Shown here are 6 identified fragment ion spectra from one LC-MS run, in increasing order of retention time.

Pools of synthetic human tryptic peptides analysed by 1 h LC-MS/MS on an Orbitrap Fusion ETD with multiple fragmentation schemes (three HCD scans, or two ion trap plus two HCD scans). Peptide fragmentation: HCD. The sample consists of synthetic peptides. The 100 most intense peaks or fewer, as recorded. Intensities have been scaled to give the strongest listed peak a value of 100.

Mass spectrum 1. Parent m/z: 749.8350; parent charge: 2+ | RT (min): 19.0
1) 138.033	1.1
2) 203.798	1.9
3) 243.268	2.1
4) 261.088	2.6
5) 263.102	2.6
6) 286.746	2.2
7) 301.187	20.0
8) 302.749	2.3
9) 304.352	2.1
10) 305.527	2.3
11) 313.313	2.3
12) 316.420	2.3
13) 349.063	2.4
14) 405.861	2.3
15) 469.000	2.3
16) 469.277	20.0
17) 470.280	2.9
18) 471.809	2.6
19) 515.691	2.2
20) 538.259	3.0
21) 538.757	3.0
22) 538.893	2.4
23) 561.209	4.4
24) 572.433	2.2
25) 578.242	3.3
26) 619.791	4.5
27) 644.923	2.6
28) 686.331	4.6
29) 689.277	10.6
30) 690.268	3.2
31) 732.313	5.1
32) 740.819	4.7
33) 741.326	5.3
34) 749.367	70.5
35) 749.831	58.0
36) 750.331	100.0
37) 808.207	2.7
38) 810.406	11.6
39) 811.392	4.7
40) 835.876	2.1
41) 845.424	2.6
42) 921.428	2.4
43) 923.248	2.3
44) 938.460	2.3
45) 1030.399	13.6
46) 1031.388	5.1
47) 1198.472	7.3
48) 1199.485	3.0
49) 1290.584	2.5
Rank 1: MEYHQPEDPAPGK, firm, 99%
Modified residues: none | Molecular formula: C65H95N17O22S | Calculated monoisotopic mass: 1497.6558 Da | Backbone bonds with an ion: 6 of 12
Explained peaks: 261.088 -> b2, 301.187 -> y3, 469.277 -> y5, 470.280 -> y5 iso1, 515.691 -> b8^2, 538.259 -> y10^2, 538.757 -> y10^2 iso1, 561.209 -> b4, 619.791 -> y11^2, 689.277 -> b5, 740.819 -> precursor-H2O^2, 741.326 -> precursor-NH3^2, 749.831 -> precursor^2, 750.331 -> precursor^2 iso1, 810.406 -> y8, 921.428 -> y9-NH3, 938.460 -> y9, 1030.399 -> b8, 1198.472 -> b10, 1199.485 -> b10 iso1

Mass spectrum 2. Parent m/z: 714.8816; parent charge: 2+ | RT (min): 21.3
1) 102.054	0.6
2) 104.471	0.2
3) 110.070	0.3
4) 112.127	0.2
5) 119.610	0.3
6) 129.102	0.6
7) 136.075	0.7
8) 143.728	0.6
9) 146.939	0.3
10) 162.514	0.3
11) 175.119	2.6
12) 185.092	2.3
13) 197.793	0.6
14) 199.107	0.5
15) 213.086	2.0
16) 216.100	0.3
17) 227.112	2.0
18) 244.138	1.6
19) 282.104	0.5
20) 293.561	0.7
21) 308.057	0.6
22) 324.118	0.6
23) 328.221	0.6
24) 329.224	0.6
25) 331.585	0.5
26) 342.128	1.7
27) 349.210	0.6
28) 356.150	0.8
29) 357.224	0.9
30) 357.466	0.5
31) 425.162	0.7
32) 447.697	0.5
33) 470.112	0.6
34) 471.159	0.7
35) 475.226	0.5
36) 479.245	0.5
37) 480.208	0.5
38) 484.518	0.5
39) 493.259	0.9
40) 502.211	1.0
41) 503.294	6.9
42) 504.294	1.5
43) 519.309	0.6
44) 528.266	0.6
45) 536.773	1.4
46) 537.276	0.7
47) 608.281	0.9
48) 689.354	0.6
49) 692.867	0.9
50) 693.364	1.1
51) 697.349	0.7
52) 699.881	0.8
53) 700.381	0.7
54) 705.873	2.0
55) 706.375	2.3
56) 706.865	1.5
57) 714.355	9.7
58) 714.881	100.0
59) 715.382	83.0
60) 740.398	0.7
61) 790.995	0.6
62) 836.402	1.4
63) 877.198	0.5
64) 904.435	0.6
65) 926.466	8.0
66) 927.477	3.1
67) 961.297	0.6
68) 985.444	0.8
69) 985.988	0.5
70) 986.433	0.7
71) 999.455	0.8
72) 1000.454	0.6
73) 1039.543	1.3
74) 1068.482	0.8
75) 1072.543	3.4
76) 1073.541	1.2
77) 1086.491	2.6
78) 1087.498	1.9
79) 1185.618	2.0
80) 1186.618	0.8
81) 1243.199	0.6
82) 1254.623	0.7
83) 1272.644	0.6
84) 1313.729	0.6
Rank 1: SRLPANTADISQR, firm, 99%
Modified residues: none | Molecular formula: C58H101N21O21 | Calculated monoisotopic mass: 1427.7481 Da | Backbone bonds with an ion: 7 of 12
Explained peaks: 175.119 -> y1, 227.112 -> b2-NH3, 244.138 -> b2, 329.224 -> a3, 357.224 -> b3, 479.245 -> y9-H2O^2, 503.294 -> y4, 504.294 -> y4 iso1, 528.266 -> y10-NH3^2, 536.773 -> y10^2, 537.276 -> y10^2 iso1, 689.354 -> y6, 705.873 -> precursor-H2O^2, 706.375 -> precursor-NH3^2, 714.881 -> precursor^2, 715.382 -> precursor^2 iso1, 740.398 -> b7, 904.435 -> y8, 926.466 -> b9, 927.477 -> b9 iso1, 1039.543 -> b10, 1072.543 -> y10, 1073.541 -> y10 iso1, 1185.618 -> y11, 1186.618 -> y11 iso1, 1254.623 -> b12

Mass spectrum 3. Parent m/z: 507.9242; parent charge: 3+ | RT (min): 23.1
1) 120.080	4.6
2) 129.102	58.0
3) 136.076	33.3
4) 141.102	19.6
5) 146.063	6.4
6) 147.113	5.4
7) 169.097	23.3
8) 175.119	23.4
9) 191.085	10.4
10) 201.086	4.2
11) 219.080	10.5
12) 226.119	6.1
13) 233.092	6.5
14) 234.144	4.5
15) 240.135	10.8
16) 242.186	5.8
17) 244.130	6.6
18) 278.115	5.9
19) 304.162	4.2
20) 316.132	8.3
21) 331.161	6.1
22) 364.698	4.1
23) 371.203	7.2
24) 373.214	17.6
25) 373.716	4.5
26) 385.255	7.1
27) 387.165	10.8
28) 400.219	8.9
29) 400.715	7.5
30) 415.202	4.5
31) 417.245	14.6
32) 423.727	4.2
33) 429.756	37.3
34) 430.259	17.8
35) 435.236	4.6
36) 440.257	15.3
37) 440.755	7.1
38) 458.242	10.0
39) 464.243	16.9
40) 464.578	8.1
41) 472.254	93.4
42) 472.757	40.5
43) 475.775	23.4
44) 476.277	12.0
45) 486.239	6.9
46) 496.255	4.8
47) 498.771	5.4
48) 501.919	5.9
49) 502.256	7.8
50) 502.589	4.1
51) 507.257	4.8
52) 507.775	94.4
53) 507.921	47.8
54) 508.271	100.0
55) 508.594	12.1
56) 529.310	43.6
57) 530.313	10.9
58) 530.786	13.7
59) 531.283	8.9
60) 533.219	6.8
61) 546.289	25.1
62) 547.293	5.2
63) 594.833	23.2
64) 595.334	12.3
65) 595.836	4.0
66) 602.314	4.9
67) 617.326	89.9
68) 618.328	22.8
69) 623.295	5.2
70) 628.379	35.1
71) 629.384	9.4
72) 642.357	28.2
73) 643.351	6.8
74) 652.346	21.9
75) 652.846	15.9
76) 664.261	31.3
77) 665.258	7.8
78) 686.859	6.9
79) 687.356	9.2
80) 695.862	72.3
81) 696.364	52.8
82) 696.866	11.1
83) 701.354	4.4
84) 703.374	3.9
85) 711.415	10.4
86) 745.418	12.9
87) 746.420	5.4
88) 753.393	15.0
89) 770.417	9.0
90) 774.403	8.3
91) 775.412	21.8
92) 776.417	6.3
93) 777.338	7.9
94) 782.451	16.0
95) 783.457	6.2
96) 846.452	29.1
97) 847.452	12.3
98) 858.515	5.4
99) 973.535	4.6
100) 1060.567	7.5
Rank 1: MSDKSDLKAELER, firm, 99%
Modified residues: none | Molecular formula: C62H108N18O24S | Calculated monoisotopic mass: 1520.7505 Da | Backbone bonds with an ion: 12 of 12
Explained peaks: 175.119 -> y1, 191.085 -> a2, 219.080 -> b2, 304.162 -> y2, 331.161 -> int(SDK), 364.698 -> y6-NH3^2, 373.214 -> y6^2, 373.716 -> y6^2 iso1, 400.219 -> y3-NH3, 417.245 -> y3, 429.756 -> y7^2, 430.259 -> y7^2 iso1, 435.236 -> y11^3, 464.243 -> y12^3, 464.578 -> y12^3 iso1, 501.919 -> precursor-H2O^3, 502.256 -> precursor-H2O^3 iso1, 502.589 -> precursor-H2O^3 iso2, 507.921 -> precursor^3, 530.786 -> y9^2, 531.283 -> y9^2 iso1, 546.289 -> y4, 547.293 -> y4 iso1, 594.833 -> y10^2, 595.334 -> y10^2 iso1, 595.836 -> y10^2 iso2, 617.326 -> y5, 618.328 -> y5 iso1, 652.346 -> y11^2, 652.846 -> y11^2 iso1, 664.261 -> b6, 665.258 -> b6 iso1, 686.859 -> y12-H2O^2, 687.356 -> y12-NH3^2, 695.862 -> y12^2, 696.364 -> y12^2 iso1, 696.866 -> y12^2 iso2, 745.418 -> y6, 746.420 -> y6 iso1, 777.338 -> b7, 973.535 -> y8, 1060.567 -> y9
Probable second peptide in the scan: YNTDC(cam)VQGLTHSK, charge 3, m/z 508.24; its peaks: 147.113 -> y1, 234.144 -> y2, 278.115 -> b2, 371.203 -> y3, 472.254 -> y4, 642.357 -> y6, 770.417 -> y7

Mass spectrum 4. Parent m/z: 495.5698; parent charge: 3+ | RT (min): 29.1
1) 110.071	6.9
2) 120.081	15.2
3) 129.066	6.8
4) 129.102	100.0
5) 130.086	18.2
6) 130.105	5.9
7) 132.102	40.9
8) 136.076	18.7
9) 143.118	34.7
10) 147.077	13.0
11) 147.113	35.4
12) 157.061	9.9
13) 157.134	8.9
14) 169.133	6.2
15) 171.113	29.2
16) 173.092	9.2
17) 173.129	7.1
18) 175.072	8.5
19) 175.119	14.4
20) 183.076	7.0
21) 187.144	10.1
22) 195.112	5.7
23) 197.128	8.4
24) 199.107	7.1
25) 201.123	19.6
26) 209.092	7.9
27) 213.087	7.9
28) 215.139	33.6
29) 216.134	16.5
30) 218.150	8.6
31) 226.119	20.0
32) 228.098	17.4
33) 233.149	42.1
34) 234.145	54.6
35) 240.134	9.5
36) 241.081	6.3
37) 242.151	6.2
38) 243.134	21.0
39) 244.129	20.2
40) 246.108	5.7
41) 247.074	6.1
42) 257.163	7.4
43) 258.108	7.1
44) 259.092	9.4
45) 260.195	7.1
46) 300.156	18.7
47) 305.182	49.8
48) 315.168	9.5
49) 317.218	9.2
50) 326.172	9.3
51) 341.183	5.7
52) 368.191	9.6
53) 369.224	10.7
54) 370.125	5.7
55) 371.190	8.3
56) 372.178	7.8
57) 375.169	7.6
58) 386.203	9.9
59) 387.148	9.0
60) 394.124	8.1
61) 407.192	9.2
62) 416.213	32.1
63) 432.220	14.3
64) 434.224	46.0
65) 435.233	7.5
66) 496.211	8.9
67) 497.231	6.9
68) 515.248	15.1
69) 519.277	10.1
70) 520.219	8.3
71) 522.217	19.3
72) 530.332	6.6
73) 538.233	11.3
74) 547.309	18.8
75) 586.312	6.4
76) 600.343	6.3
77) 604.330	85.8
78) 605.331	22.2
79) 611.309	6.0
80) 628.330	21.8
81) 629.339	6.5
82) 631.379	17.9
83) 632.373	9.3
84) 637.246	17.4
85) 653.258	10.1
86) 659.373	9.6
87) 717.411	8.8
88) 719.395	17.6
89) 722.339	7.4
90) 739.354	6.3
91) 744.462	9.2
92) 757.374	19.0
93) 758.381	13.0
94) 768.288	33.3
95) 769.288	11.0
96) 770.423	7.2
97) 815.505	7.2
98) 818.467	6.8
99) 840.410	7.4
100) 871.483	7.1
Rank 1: MDKYDDLGLEASK, firm, 99%
Modified residues: none | Molecular formula: C63H101N15O24S | Calculated monoisotopic mass: 1483.6865 Da | Backbone bonds with an ion: 11 of 12
Explained peaks: 129.102 -> y1-H2O, 130.086 -> y1-NH3, 130.105 -> y1-H2O iso1, 136.076 -> Y immonium, 147.113 -> y1, 216.134 -> y2-H2O, 234.145 -> y2, 247.074 -> b2, 300.156 -> int(GLE), 305.182 -> y3, 371.190 -> int(GLEA), 375.169 -> b3, 394.124 -> int(YDD), 407.192 -> int(DKY), 416.213 -> y4-H2O, 434.224 -> y4, 520.219 -> b4-H2O, 522.217 -> int(DKYD), 538.233 -> b4, 547.309 -> y5, 604.330 -> y6, 605.331 -> y6 iso1, 611.309 -> y11-NH3^2, 653.258 -> b5, 717.411 -> y7, 768.288 -> b6, 769.288 -> b6 iso1

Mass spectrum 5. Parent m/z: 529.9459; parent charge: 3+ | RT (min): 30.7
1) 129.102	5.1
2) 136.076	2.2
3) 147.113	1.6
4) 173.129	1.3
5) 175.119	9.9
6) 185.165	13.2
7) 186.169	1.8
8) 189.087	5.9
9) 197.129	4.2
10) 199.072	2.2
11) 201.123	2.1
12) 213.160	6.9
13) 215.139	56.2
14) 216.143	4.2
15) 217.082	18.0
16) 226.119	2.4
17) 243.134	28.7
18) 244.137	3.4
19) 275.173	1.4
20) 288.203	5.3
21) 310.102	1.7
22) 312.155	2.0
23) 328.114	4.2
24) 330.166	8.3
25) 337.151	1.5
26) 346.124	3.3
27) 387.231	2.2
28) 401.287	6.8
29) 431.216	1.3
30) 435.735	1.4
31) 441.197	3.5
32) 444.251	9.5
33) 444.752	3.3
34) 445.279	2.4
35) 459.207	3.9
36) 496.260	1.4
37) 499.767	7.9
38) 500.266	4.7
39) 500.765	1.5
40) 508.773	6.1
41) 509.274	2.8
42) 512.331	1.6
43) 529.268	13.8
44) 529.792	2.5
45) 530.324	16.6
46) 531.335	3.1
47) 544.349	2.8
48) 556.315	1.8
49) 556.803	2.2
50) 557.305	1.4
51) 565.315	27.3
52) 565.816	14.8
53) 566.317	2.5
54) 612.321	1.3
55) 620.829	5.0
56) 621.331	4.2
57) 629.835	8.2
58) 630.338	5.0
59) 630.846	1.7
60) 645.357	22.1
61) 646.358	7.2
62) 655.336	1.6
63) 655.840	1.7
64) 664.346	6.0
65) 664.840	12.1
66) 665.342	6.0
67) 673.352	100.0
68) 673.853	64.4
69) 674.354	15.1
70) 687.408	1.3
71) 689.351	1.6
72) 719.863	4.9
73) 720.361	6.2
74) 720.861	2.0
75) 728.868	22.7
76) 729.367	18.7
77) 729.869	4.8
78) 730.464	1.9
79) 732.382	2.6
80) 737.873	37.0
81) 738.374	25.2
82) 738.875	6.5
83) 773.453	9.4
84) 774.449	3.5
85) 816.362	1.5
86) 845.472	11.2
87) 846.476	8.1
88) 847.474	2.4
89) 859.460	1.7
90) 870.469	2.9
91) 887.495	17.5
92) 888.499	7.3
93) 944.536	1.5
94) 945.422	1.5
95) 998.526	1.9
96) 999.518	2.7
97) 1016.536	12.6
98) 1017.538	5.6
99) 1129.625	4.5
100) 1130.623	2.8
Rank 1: LESELENKDEILR, firm, 99%
Modified residues: none | Molecular formula: C67H114N18O26 | Calculated monoisotopic mass: 1586.8152 Da | Backbone bonds with an ion: 11 of 12
Explained peaks: 175.119 -> y1, 189.087 -> int(ES-CO), 199.072 -> int(ES-H2O), 215.139 -> a2, 216.143 -> a2 iso1, 217.082 -> int(ES), 243.134 -> b2, 244.137 -> b2 iso1, 288.203 -> y2, 312.155 -> b3-H2O, 328.114 -> int(ESE-H2O), 330.166 -> b3, 346.124 -> int(ESE), 387.231 -> y6^2, 401.287 -> y3, 431.216 -> a4, 435.735 -> y7-NH3^2, 441.197 -> b4-H2O, 444.251 -> y7^2, 444.752 -> y7^2 iso1, 459.207 -> b4, 499.767 -> y8-H2O^2, 500.266 -> y8-H2O^2 iso1, 500.765 -> y8-H2O^2 iso2, 508.773 -> y8^2, 509.274 -> y8^2 iso1, 556.315 -> y9-H2O^2, 556.803 -> y9-NH3^2, 557.305 -> y9-NH3^2 iso1, 565.315 -> y9^2, 565.816 -> y9^2 iso1, 566.317 -> y9^2 iso2, 620.829 -> y10-H2O^2, 621.331 -> y10-H2O^2 iso1, 629.835 -> y10^2, 630.338 -> y10^2 iso1, 645.357 -> y5, 646.358 -> y5 iso1, 664.346 -> y11-H2O^2, 664.840 -> y11-NH3^2, 665.342 -> y11-NH3^2 iso1, 673.352 -> y11^2, 673.853 -> y11^2 iso1, 674.354 -> y11^2 iso2, 728.868 -> y12-H2O^2, 729.367 -> y12-H2O^2 iso1, 729.869 -> y12-H2O^2 iso2, 737.873 -> y12^2, 738.374 -> y12^2 iso1, 738.875 -> y12^2 iso2, 773.453 -> y6, 870.469 -> y7-NH3, 887.495 -> y7, 888.499 -> y7 iso1, 998.526 -> y8-H2O, 999.518 -> y8-NH3, 1016.536 -> y8, 1017.538 -> y8 iso1, 1129.625 -> y9, 1130.623 -> y9 iso1

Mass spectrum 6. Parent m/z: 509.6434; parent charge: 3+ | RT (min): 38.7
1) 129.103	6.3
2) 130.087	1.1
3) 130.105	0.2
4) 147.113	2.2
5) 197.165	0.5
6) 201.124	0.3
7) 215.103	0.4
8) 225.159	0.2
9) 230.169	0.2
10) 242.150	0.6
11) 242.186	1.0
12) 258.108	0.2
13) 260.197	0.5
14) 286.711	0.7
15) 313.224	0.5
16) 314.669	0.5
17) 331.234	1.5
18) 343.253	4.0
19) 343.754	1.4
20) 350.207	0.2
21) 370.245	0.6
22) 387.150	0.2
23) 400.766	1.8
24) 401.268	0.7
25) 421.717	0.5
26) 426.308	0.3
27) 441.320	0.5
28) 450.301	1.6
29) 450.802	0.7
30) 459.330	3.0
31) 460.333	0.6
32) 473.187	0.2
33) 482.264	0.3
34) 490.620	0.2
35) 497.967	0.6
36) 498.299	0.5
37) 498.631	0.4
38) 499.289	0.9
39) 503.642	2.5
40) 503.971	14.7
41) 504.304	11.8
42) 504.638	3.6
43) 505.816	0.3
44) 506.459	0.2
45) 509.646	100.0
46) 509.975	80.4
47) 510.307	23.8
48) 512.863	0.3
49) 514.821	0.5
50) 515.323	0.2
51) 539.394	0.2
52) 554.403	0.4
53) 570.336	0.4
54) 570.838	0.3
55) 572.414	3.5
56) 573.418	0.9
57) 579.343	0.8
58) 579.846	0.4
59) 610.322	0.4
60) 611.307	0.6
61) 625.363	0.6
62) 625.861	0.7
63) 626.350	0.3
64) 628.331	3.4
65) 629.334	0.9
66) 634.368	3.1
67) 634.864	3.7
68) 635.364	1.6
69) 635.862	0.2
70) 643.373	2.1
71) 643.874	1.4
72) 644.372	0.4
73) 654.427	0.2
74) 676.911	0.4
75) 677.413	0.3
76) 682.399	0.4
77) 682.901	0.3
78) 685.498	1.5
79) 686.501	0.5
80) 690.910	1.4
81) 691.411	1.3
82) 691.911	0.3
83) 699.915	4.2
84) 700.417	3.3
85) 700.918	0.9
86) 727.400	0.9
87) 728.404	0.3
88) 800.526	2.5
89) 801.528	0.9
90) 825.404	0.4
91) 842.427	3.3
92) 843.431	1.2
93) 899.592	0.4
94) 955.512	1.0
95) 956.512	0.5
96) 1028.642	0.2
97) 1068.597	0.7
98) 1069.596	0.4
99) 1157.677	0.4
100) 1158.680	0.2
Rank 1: KLQEEVDLLKALK, firm, 99%
Modified residues: none | Molecular formula: C69H123N17O21 | Calculated monoisotopic mass: 1525.9079 Da | Backbone bonds with an ion: 12 of 12
Explained peaks: 129.103 -> y1-H2O, 130.087 -> y1-NH3, 130.105 -> y1-H2O iso1, 147.113 -> y1, 215.103 -> int(VD), 225.159 -> b2-NH3, 230.169 -> y4^2, 242.150 -> int(LQ), 242.186 -> b2, 258.108 -> int(QE), 260.197 -> y2, 286.711 -> y5^2, 313.224 -> y3-H2O, 314.669 -> b5^2, 331.234 -> y3, 343.253 -> y6^2, 343.754 -> y6^2 iso1, 370.245 -> b3, 387.150 -> int(QEE), 400.766 -> y7^2, 401.268 -> y7^2 iso1, 421.717 -> b7^2, 426.308 -> int(LLKA), 441.320 -> y4-H2O, 450.301 -> y8^2, 450.802 -> y8^2 iso1, 459.330 -> y4, 460.333 -> y4 iso1, 473.187 -> int(EEVD), 482.264 -> b4-NH3, 499.289 -> b4, 503.642 -> precursor-H2O^3, 503.971 -> precursor-NH3^3, 504.304 -> precursor-NH3^3 iso1, 504.638 -> precursor-NH3^3 iso2, 505.816 -> y9-H2O^2, 509.646 -> precursor^3, 509.975 -> precursor^3 iso1, 510.307 -> precursor^3 iso2, 514.821 -> y9^2, 515.323 -> y9^2 iso1, 570.336 -> y10-H2O^2, 570.838 -> y10-H2O^2 iso1, 572.414 -> y5, 573.418 -> y5 iso1, 579.343 -> y10^2, 579.846 -> y10^2 iso1, 610.322 -> b5-H2O, 611.307 -> b5-NH3, 625.363 -> b11-H2O^2, 625.861 -> b11-NH3^2, 628.331 -> b5, 629.334 -> b5 iso1, 634.368 -> b11^2, 634.864 -> y11-NH3^2, 635.364 -> y11-NH3^2 iso1, 635.862 -> y11-NH3^2 iso2, 643.373 -> y11^2, 643.874 -> y11^2 iso1, 644.372 -> y11^2 iso2, 682.399 -> b12-NH3^2, 682.901 -> b12-NH3^2 iso1, 685.498 -> y6, 686.501 -> y6 iso1, 690.910 -> b12^2, 691.411 -> b12^2 iso1, 691.911 -> b12^2 iso2, 699.915 -> y12^2, 700.417 -> y12^2 iso1, 700.918 -> y12^2 iso2, 727.400 -> b6, 728.404 -> b6 iso1, 800.526 -> y7, 801.528 -> y7 iso1, 825.404 -> b7-NH3, 842.427 -> b7, 843.431 -> b7 iso1, 899.592 -> y8, 955.512 -> b8, 956.512 -> b8 iso1, 1028.642 -> y9, 1068.597 -> b9, 1069.596 -> b9 iso1, 1157.677 -> y10, 1158.680 -> y10 iso1